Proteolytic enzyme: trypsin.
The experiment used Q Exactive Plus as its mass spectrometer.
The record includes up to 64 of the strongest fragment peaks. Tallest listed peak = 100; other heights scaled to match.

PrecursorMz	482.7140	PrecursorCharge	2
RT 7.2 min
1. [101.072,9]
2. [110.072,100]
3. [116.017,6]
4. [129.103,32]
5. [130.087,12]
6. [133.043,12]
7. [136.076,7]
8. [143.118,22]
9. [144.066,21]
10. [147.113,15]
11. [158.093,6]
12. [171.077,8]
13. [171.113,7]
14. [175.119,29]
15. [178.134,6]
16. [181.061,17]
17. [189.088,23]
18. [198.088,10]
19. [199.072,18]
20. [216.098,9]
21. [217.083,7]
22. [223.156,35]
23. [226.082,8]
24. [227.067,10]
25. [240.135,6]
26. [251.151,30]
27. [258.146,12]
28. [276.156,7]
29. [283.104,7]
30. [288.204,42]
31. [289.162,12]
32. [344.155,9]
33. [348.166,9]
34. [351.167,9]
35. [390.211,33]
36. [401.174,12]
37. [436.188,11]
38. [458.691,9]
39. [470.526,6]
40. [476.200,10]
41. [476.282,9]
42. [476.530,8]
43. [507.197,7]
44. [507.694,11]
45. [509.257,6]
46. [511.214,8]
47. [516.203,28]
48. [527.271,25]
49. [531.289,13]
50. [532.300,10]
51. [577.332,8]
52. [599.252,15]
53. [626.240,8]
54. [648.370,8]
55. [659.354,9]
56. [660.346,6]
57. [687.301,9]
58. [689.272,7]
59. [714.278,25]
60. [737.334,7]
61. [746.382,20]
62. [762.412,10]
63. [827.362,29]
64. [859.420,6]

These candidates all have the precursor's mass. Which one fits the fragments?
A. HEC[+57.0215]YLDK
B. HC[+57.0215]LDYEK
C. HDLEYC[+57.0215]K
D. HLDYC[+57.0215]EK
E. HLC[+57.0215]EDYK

D = HLDYC[+57.0215]EK. The b and y ions that match come to 2 for A, 4 for B, 3 for C, 8 for D and 4 for E.

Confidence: confident, 99%
Peak labels: 110.072 imm. H; 223.156 a2+; 129.103 y1-H2O+; 251.151 b2+; 827.362 y6+; 714.278 y5+; 599.252 y4+; 147.113 y1+; 133.043 imm. C(cam); 130.087 y1-NH3+; 258.146 y2-H2O+; 436.188 y3+; 348.166 b3-H2O+; 276.156 y2+; 136.076 imm. Y; 689.272 b5+